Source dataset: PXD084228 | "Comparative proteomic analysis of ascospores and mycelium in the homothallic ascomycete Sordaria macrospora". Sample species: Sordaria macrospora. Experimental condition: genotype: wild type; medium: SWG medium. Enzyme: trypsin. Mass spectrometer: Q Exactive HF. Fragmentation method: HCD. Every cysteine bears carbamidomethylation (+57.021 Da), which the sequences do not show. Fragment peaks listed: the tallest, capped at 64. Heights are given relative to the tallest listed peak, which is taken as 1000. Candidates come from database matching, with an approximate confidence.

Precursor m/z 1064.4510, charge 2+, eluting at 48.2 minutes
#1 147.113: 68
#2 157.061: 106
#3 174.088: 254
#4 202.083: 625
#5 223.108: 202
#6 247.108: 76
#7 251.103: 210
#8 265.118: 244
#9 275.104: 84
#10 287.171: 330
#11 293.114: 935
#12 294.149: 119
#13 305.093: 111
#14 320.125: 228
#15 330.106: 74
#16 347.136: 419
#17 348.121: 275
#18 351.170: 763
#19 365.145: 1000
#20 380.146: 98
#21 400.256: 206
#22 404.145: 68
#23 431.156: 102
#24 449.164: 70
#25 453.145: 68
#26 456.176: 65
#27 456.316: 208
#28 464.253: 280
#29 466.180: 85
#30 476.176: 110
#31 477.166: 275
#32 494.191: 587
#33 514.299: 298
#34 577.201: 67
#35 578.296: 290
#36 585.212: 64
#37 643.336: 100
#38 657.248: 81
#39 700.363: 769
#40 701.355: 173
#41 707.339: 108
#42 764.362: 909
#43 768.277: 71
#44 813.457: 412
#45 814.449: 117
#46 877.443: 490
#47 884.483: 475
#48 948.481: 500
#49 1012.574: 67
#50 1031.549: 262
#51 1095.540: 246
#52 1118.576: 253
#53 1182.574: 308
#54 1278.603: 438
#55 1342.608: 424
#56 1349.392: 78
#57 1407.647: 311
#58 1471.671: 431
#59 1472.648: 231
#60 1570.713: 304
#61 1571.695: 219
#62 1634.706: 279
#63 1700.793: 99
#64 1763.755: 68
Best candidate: NSYEYECSFALGENIGM[Oxidation]K, probability 0.99
Elemental formula: C91H134N22O33S2 | Error: -2.4 ppm | Share of listed intensity explained: 82% | Cleavages seen: 16 of 17 | Protein: Elongation factor 3 (SMACR_03040, A0A8S8ZNZ7) | Protein positions: 820-837 | Taxon: Sordaria macrospora
Identified fragments:
147.113: y1
174.088: a2
202.083: b2
223.108: internal-SY-CO
251.103: internal-SY
265.118: internal-YE-CO
275.104: internal-YE-H2O
287.171: y3-CH4SO
293.114: internal-YE
294.149: y2
347.136: b3-H2O
348.121: b3-NH3
351.170: y3
365.145: b3
380.146: internal-SYE
400.256: y4-CH4SO
453.145: internal-YEC
456.176: internal-YEY
464.253: y4
476.176: b4-H2O
477.166: b4-NH3
494.191: b4
514.299: y5-CH4SO
578.296: y5
657.248: b5
700.363: y7-CH4SO
707.339: y6
764.362: y7
768.277: b6-H2O
877.443: y8
884.483: y9-CH4SO
948.481: y9
1031.549: y10-CH4SO
1095.540: y10
1118.576: y11-CH4SO
1182.574: y11
1342.608: y12
1407.647: y13-CH4SO
1471.671: y13
1570.713: y14-CH4SO
1634.706: y14
1763.755: y15